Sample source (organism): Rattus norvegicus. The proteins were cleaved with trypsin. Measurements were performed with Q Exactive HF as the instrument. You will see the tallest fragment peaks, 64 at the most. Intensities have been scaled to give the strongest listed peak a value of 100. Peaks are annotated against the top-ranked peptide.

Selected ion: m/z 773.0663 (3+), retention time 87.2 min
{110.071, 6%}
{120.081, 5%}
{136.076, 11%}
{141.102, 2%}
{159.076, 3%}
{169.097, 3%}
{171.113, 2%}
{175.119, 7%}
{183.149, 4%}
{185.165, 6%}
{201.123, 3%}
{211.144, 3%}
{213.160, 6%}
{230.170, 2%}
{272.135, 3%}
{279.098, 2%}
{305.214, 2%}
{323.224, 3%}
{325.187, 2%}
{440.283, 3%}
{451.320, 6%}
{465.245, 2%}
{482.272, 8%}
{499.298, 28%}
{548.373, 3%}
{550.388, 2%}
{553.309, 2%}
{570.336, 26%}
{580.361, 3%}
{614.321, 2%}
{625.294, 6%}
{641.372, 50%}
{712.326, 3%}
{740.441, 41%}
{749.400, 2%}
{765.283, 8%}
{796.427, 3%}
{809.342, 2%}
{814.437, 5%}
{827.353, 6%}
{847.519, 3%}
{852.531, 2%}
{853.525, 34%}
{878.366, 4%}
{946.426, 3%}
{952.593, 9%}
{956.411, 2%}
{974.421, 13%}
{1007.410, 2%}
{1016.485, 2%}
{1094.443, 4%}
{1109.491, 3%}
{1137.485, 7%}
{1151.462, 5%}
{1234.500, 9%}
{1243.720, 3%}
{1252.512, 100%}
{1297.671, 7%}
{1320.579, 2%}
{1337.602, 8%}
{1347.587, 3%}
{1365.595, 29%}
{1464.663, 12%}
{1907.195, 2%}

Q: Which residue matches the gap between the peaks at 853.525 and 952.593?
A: Observed difference: 99.068. Matching residue: valine (V). Residue mass: 99.068.

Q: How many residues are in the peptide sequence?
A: 21 residues.

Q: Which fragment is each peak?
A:
mz,ion
175.119,y1 +R
499.298,y4 +PLN
570.336,y5 +A
641.372,y6 +A
740.441,y7 +V
853.525,y8 +L
952.593,y9 +V
159.076,b2 +TG
625.294,b6
712.326,b7 +S
827.353,b8 +D
974.421,b9 +F
1137.485,b10 +Y
1252.512,b11 +D
1365.595,b12 +I
1464.663,b13 +V
272.135,y2-17
482.272,y4-17
553.309,y5-17
809.342,b8-18
956.411,b9-18
1234.500,b11-18
1347.587,b12-18
946.426,a9
1109.491,a10
1337.602,a12
141.102,internal AP-28
169.097,internal AP
171.113,internal VA
183.149,internal PL-28
185.165,internal IV-28
211.144,internal PL
213.160,internal IV
279.098,internal YD
325.187,internal PLN
110.071,Imm-H
120.081,Imm-F
136.076,Imm-Y

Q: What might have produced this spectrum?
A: TGSEIHSDFYDIVLVAAPLNR
Probability: 99%

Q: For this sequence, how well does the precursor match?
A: The calculated value is m/z 773.0656, and the resulting error is +0.9 ppm.

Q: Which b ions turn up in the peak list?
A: b2, b6, b7, b8, b9, b10, b11, b12 and b13.

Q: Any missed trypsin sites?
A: No missed sites.